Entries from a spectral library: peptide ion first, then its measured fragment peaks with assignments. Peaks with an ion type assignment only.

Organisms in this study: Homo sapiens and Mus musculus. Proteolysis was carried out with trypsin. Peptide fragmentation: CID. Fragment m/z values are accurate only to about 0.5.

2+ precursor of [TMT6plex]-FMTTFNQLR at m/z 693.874
377.14 | 85.3 = b1
508.14 | 59.3 = b2
609.35 | 61.1 = b3
685.16 | 64.0 = precursor-18^2
710.13 | 83.7 = b4
857.43 | 32.4 = b5
879.46 | 100.0 = y7
971.47 | 36.6 = b6
1010.56 | 96.3 = y8
1099.59 | 70.8 = b7
1212.85 | 36.1 = b8
Probability correct: 0.99

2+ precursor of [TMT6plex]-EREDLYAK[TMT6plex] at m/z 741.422
376.29 | 15.6 = y1
447.40 | 9.4 = y2
515.42 | 5.9 = b2
562.46 | 38.1 = y7^2
610.32 | 9.9 = y3
644.36 | 10.4 = b3
723.53 | 100.0 = y4
724.60 | 13.6 = y4+i
731.59 | 6.0 = a4
732.82 | 61.9 = precursor-18^2
759.39 | 74.3 = b4
838.41 | 16.2 = y5
967.31 | 12.0 = y6
1035.60 | 6.1 = b6
1106.74 | 9.1 = b7 or y7-17
Probability correct: 0.99

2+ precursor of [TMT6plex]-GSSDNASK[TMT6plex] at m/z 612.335
287.15 | 4.2 = b1
346.18 | 4.6 = a2
374.22 | 5.0 = b2
376.33 | 15.6 = y1
463.29 | 10.2 = y2
534.30 | 14.5 = y3
535.32 | 6.0 = y3+i
576.33 | 100.0 = b4
577.51 | 4.0 = b4+i
603.47 | 54.0 = precursor-18^2
648.33 | 77.7 = y4
690.25 | 9.2 = b5
848.41 | 16.8 = b7
850.36 | 4.6 = y6
937.39 | 7.4 = y7
Probability correct: 0.99

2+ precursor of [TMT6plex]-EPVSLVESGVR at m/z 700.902
331.42 | 18.6 = y3 or a1
359.24 | 42.2 = b1
401.28 | 6.3 = y4-17
418.43 | 25.6 = y4
555.25 | 10.8 = b3
642.45 | 5.9 = b4
691.80 | 18.8 = precursor-18^2
755.42 | 12.8 = b5
759.30 | 5.4 = y7
846.58 | 8.0 = y8
854.37 | 6.5 = b6
983.53 | 23.9 = b7
1042.78 | 100.0 = y10
1127.54 | 10.8 = b9
Probability correct: 0.99

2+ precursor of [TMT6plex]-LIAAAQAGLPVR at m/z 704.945
315.28 | 23.9 = a1
343.20 | 62.4 = b1
354.17 | 11.7 = y3-17
371.29 | 14.9 = y3
428.30 | 8.1 = a2
456.29 | 37.3 = b2
527.42 | 40.8 = b3
541.36 | 20.4 = y5
598.32 | 38.9 = b4
669.43 | 20.4 = b5
740.38 | 14.3 = y7
797.44 | 16.1 = b6
811.43 | 43.3 = y8
868.54 | 22.1 = b7
882.41 | 49.0 = y9
925.62 | 35.3 = b8
953.61 | 88.9 = y10
954.65 | 8.2 = y10+i
1010.60 | 9.2 = a9
1038.63 | 42.5 = b9
1066.71 | 100.0 = y11
1067.63 | 10.2 = y11+i
Probability correct: 0.99